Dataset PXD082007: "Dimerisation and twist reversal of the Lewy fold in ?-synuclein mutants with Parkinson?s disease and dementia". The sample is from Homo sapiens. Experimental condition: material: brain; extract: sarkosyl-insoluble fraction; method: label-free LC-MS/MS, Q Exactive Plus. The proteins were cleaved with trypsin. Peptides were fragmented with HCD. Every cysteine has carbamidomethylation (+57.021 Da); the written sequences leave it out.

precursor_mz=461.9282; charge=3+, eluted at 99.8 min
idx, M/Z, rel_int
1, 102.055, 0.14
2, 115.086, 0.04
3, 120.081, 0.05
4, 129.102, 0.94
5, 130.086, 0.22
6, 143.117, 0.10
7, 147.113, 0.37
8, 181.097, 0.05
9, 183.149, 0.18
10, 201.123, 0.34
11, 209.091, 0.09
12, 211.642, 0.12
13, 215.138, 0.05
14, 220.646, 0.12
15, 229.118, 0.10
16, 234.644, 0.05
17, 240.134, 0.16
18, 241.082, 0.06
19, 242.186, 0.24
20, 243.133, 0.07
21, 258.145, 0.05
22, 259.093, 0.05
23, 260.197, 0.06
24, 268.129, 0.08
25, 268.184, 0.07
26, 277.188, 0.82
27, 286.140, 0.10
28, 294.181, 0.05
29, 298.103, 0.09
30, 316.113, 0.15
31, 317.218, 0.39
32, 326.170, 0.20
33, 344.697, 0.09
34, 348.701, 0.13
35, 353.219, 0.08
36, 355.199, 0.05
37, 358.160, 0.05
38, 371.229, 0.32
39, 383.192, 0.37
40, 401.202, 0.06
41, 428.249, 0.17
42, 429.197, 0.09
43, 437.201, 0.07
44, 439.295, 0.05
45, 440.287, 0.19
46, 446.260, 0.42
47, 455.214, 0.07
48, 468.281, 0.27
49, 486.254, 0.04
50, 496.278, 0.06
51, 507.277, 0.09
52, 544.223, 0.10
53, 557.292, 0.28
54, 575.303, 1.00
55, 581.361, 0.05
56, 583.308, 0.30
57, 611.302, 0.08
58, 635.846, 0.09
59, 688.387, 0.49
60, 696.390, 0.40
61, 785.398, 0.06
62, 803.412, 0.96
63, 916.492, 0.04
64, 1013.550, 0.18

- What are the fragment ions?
  y1 (147.11), y2 (260.20), y3 (317.22), y4 (446.26), y5 (575.30), y6 (688.39), y6(2+) (344.70), y7 (803.41), y8 (916.49), y9 (1013.55), y9(2+) (507.28), y11(2+) (635.85), b2 (242.19), b3 (371.23), b4 (468.28), b4(2+) (234.64), b5 (581.36), b6 (696.39), b6(2+) (348.70), y1-18 (129.10), y1-17 (130.09), y4-18 (428.25), y5-18 (557.29), y7-18 (785.40), b3-18 (353.22), a4 (440.29), int. ID-28 (201.12), int. IE-28 (215.14), int. ID (229.12), int. KE-18 (240.13), int. EE-18 (241.08), int. IE (243.13), int. KE (258.15), int. EE (259.09), int. EEG-18 (298.10), int. EEG (316.11), int. PID (326.17), int. KEP (355.20), int. DIE (358.16), int. IEEG (429.20), int. EPID (455.21), immonium E (102.06)

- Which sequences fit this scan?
  IKEPIDIEEGIK
Posterior probability: 99%

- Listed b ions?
  b2, b3, b4, b5 and b6.